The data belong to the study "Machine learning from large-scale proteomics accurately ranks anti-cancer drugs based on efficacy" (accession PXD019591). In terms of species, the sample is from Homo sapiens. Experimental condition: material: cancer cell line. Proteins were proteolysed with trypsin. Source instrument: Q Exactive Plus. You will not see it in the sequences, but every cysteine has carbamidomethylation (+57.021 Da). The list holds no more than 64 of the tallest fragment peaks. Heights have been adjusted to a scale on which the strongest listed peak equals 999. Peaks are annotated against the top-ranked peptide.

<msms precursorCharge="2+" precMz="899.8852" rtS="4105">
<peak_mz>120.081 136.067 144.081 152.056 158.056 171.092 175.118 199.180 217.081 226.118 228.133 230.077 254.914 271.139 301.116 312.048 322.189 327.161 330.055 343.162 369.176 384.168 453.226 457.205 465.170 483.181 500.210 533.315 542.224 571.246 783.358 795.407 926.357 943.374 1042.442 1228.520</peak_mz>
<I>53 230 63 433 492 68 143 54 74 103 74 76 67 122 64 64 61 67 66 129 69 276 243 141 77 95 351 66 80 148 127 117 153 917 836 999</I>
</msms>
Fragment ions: -
Top candidate: no reliable match
Neutral mass: 1797.756 Da